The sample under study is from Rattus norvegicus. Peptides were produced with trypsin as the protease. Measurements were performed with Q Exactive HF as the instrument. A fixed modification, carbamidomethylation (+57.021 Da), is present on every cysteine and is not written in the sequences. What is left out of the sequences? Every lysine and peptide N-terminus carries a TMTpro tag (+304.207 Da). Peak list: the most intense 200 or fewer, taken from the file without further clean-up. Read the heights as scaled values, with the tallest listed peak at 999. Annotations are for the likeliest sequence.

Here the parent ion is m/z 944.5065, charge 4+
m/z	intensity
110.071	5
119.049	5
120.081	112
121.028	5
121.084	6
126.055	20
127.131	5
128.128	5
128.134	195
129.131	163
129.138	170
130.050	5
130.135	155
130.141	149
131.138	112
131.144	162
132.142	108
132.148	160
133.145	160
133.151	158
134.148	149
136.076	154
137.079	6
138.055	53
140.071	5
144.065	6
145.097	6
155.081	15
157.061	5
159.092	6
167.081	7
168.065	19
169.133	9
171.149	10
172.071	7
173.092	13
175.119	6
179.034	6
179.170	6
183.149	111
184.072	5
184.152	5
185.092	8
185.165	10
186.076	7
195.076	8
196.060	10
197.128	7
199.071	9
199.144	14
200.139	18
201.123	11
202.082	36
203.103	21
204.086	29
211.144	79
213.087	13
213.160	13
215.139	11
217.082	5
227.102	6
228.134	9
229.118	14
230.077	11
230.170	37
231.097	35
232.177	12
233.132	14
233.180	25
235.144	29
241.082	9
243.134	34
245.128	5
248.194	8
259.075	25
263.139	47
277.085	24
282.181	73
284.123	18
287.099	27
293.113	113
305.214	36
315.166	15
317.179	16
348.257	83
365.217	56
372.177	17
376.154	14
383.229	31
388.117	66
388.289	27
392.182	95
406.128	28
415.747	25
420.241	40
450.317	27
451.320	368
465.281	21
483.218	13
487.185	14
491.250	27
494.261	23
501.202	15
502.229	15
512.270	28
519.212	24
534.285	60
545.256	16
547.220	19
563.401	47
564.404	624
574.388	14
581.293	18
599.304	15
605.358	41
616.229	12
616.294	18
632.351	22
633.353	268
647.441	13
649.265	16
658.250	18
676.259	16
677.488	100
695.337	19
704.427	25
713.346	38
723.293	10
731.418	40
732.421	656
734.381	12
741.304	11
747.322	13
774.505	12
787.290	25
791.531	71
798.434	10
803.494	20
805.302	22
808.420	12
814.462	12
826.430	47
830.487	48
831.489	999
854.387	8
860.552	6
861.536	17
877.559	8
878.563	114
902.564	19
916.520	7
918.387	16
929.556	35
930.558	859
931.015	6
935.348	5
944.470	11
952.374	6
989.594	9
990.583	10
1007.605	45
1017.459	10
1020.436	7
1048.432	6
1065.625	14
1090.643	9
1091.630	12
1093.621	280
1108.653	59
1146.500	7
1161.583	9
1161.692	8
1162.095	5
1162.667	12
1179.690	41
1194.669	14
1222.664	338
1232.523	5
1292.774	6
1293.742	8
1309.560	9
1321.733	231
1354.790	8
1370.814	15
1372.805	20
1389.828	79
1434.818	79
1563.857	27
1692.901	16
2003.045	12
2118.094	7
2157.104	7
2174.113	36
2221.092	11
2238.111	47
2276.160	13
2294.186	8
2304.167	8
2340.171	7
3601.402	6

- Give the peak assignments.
  120.081 (Imm-F); 121.084 (Imm-F isotope); 127.131 (reporter); 128.128 (reporter); 128.134 (reporter); 129.131 (reporter); 129.138 (reporter); 130.135 (reporter); 130.141 (reporter); 131.138 (reporter); 131.144 (reporter); 132.142 (reporter); 132.148 (reporter); 133.145 (reporter); 133.151 (reporter); 134.148 (reporter); 136.076 (Imm-Y); 137.079 (Imm-Y isotope); 145.097 (int. AT-CO); 155.081 (int. AT-H2O); 171.149 (int. VV-CO); 172.071 (int. NG); 173.092 (int. AT); 183.149 (int. PL-CO); 184.072 (int. SN-H2O); 184.152 (int. PL-CO isotope); 185.165 (int. VL-CO); 199.071 (int. ES-H2O); 199.144 (int. VV); 200.139 (int. NI-CO); 201.123 (int. EV-CO); 202.082 (int. SN); 203.103 (int. TE-CO); 211.144 (int. PL); 213.087 (int. TE-H2O); 213.160 (int. VL); 215.139 (int. LE-CO); 217.082 (int. ES); 228.134 (int. NI); 229.118 (int. EV); 230.077 (int. DN); 231.097 (int. TE); 235.144 (int. VY-CO); 243.134 (int. LE); 245.128 (int. FP); 259.075 (int. EM[Oxidation]-H2O); 263.139 (int. VY); 277.085 (int. EM[Oxidation]); 282.181 (int. PLA); 287.099 (int. DNG); 293.113 (int. YE); 305.214 (intact tag); 315.166 (int. SNI); 372.177 (int. LEE); 376.154 (int. M[Oxidation]LD); 383.229 (int. PLAT); 388.117 (int. EEM[Oxidation]-H2O); 392.182 (int. VYE); 406.128 (int. EEM[Oxidation]); 420.241 (b1); 451.320 (y1); 491.250 (int. VVYE); 512.270 (int. PLATE); 519.212 (int. LEEM[Oxidation]); 534.285 (b2); 564.404 (y2); 599.304 (int. PLATES); 605.358 (a3); 633.353 (b3); 677.488 (y3); 704.427 (a4); 732.421 (b4); 774.505 (y4-NH3); 791.531 (y4); 803.494 (a5); 814.462 (b5-NH3); 831.489 (b5); 860.552 (y5-H2O); 861.536 (y5-NH3); 878.563 (y5); 902.564 (a6); 930.558 (b6); 989.594 (y6-H2O); 990.583 (y6-NH3); 1007.605 (y6); 1065.625 (a7); 1090.643 (y7-H2O); 1091.630 (y7-NH3); 1093.621 (b7); 1108.653 (y7); 1162.667 (y8-NH3); 1179.690 (y8); 1194.669 (a8); 1222.664 (b8); 1292.774 (y9); 1293.742 (a9); 1321.733 (b9); 1372.805 (y10-NH3); 1389.828 (y10); 1434.818 (b10); 1563.857 (b11); 1692.901 (b12); 2118.094 (b16-CH4SO); 2221.092 (b17-H2O)

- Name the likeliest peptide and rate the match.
  DNVVVVYEVLEEM[Oxidation]LDNGFPLATESNILK
Confidence: 0.99

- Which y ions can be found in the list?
  y1, y2, y3, y4, y5, y6, y7, y8, y9 and y10.

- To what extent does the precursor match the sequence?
  The theoretical value, m/z 944.5056, yields a relative error of +0.9 ppm.

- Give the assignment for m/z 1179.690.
  m/z 1179.690 is y8: the last 8 residues (ATESNILK), charge 1+.